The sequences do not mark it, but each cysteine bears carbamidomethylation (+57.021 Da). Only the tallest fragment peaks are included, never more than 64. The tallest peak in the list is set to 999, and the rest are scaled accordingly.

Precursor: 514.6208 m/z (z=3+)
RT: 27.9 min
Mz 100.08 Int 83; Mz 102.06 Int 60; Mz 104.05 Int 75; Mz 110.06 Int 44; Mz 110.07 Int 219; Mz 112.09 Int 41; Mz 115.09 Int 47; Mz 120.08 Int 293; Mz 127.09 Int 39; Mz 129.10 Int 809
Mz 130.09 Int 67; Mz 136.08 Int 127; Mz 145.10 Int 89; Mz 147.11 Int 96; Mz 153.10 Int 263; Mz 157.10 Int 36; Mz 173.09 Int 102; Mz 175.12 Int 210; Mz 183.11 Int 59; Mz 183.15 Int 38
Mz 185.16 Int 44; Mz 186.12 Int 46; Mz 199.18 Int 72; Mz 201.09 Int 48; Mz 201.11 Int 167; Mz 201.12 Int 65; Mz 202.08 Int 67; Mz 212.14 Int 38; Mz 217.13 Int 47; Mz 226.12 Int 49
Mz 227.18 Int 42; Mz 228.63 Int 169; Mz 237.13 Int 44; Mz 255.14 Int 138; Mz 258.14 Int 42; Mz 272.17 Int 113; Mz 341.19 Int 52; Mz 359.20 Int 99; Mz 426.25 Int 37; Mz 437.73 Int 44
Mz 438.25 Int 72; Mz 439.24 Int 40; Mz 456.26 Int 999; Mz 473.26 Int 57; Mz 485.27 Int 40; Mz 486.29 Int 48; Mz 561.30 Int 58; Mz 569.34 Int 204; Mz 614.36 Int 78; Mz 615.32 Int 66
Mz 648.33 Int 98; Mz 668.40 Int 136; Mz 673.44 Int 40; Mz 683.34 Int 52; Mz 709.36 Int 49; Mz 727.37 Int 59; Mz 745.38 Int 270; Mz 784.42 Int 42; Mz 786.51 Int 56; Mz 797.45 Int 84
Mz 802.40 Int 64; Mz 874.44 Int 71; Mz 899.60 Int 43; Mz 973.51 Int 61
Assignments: 175.12 (y1) | 272.17 (y2) | 359.20 (y3) | 456.26 (y4) | 228.63 (y4 2+) | 569.34 (y5) | 668.40 (y6) | 797.45 (y7) | 186.12 (b2) | 874.44 (b8) | 437.73 (b8 2+) | 973.51 (b9) | 255.14 (y2-NH3) | 341.19 (y3-H2O) | 438.25 (y4-H2O) | 102.06 (Imm-E) | 104.05 (Imm-M) | 112.09 (Imm-R-NH3)
Match: GKKTQMAEVLPSPR
Posterior probability: 98%
Mods: none
Chemical formula: C66H116N20O20S
Matched intensity: 38%
Backbone bonds with an ion: 8 of 13
Protein: DNA topoisomerase 2-alpha (TOP2A, P11388)
Residues: 1202-1215
Order not fixed by the main ion series: G1-K2, K3-A7

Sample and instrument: The sample analysed here came from Homo sapiens. Enzyme used for proteolysis: trypsin. Instrument and fragmentation method: Orbitrap Exploris 240, HCD.